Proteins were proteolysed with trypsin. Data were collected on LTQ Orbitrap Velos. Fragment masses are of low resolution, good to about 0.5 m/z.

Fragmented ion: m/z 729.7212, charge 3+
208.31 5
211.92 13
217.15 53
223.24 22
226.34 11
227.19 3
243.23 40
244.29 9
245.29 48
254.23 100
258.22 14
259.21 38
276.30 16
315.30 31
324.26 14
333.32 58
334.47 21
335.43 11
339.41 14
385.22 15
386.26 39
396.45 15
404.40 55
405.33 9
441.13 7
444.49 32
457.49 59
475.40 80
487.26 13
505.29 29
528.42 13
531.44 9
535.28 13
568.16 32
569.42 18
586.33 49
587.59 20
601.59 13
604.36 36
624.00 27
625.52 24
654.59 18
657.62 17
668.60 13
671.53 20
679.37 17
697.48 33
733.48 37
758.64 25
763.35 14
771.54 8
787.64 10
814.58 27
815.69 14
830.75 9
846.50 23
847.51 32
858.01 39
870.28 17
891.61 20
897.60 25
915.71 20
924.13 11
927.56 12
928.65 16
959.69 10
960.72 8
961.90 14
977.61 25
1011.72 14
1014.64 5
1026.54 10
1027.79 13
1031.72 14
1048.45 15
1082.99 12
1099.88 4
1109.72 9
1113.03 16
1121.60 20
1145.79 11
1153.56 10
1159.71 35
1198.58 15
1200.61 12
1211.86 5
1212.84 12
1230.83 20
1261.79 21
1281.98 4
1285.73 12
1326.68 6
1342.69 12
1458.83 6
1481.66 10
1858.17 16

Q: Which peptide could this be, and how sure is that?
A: VLNMKPTEILAMIEEAAGTR [confident, 99%]

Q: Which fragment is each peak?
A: 259.21 y2-NH3; 276.30 y2; 315.30 y3-H2O; 333.32 y3; 404.40 y4; 405.33 y4 isotope; 457.49 b8 2+; 475.40 y5; 569.42 b5-NH3; 586.33 b5; 604.36 y6; 671.53 b12 2+; 733.48 y7; 846.50 y8; 977.61 y9; 1026.54 b9

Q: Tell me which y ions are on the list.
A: y2, y3, y4, y5, y6, y7, y8 and y9.

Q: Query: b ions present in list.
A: b5, b8, b9 and b12.

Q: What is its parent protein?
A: Structural maintenance of chromosomes protein 2 (SMC2, Q90988), residues 153 to 172.

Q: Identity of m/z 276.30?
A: m/z 276.30 is due to y2, that is, the last 2 residues (TR), charge 1+.